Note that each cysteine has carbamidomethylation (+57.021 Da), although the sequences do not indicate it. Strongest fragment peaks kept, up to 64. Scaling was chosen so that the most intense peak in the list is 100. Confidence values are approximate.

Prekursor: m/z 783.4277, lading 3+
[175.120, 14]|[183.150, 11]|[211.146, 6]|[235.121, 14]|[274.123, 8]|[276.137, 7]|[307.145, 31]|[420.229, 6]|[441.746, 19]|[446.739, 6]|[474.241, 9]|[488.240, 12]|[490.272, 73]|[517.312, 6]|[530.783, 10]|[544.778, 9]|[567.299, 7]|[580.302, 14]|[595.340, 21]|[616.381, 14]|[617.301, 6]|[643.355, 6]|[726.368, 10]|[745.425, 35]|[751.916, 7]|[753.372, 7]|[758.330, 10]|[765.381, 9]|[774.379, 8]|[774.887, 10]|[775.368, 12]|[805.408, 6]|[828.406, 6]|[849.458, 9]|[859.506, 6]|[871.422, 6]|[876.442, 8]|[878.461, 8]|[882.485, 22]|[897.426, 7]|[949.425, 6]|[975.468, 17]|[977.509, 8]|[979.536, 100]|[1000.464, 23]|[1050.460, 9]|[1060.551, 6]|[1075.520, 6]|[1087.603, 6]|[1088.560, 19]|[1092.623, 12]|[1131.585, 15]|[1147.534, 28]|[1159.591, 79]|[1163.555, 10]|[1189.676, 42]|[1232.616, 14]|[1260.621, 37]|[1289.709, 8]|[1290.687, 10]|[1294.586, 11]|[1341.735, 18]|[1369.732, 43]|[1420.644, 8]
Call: TSNASRPNFLAPLPHEVTQLR (0.99)
Theoretical neutral mass: 2347.2397 Da
Error: +9.2 ppm
Matched intensity: 59%
Cleavages seen: 12 of 20
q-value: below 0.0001
Stretches of unproven order: T1-R6, P7-N8, T18-L20
Fragment annotation:
175.120 y1
183.150 int PL-CO
211.146 int PL
235.121 int PH
441.746 y7^2
488.240 b9^2
490.272 y8^2
517.312 y4
544.778 b10^2
580.302 b11^2
595.340 y10^2
616.381 y5
617.301 b6
745.425 y6
828.406 b8
882.485 y7
975.468 b9
979.536 y8
1088.560 b10
1092.623 y9
1159.591 b11
1189.676 y10
1341.735 a13
1369.732 b13
Apparently also in the isolation window: DIEREDIEFICK [z=2] - y2 307.145, y3 420.229, y4 567.299, b7 871.422, b8 1000.464, b9 1147.534, b10 1260.621, b11 1420.644

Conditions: Source organism: Homo sapiens. Sample details: strain: HEK293T; material: cells; genotype: overexpression of Flag-tagged human RIPK1; treatment: anti-Flag pull-down of Flag-RIPK1; extract: anti-Flag immunoprecipitate, in-gel tryptic digest. The digestion used trypsin. The peptide ions were fragmented by HCD; the mass spectrometer was Orbitrap Fusion.